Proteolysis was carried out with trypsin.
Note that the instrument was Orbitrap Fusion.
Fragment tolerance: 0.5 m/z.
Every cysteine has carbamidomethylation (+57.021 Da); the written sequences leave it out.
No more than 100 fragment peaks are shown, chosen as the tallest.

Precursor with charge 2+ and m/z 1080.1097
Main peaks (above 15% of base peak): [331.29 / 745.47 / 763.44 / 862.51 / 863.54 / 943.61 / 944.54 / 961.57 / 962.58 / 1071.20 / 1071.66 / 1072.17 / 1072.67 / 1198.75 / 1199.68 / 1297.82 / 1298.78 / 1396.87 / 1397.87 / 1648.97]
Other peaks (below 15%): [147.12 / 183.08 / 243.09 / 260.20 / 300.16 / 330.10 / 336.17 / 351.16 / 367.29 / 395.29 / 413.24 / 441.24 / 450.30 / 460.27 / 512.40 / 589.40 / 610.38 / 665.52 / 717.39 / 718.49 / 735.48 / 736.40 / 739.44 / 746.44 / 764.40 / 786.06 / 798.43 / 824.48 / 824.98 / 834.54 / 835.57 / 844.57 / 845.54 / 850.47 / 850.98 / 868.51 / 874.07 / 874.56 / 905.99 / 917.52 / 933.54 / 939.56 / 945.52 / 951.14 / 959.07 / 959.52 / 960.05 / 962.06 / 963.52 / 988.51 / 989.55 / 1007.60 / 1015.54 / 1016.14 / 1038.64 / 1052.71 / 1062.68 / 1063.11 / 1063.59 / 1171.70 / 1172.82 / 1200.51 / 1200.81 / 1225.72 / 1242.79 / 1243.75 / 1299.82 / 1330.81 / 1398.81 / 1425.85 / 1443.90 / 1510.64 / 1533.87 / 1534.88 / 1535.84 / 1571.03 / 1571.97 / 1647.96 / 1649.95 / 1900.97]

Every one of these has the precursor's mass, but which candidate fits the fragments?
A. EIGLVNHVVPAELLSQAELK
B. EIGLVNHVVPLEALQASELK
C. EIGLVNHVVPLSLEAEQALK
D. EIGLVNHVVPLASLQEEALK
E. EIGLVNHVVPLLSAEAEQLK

D fits best.

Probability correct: 0.99
Annotated peaks: 147.12 y1 | 243.09 b2 | 260.20 y2 | 300.16 b3 | 331.29 y3 | 395.29 b4-H2O | 413.24 b4 | 460.27 y4 | 512.40 b5 | 589.40 y5 | 665.52 b13²⁺ | 717.39 y6 | 718.49 y6 isotope | 735.48 a7 | 745.47 b7-H2O | 763.44 b7 | 764.40 b7 isotope | 824.48 y15²⁺ | 834.54 a8 | 844.57 b8-H2O | 862.51 b8 | 863.54 b8 isotope | 874.07 y16²⁺ | 917.52 y8 | 933.54 a9 | 943.61 b9-H2O | 959.07 y18²⁺ | 961.57 b9 | 988.51 y9 | 1015.54 y19²⁺ | 1071.20 precursor-H2O²⁺ | 1171.70 b11 | 1198.75 y11 | 1199.68 y11 isotope | 1225.72 b12-NH3 | 1242.79 b12 | 1243.75 b12 isotope | 1297.82 y12 | 1298.78 y12 isotope | 1396.87 y13 | 1397.87 y13 isotope | 1425.85 b14-NH3 | 1533.87 y14 | 1534.88 y14 isotope | 1571.03 b15 | 1647.96 y15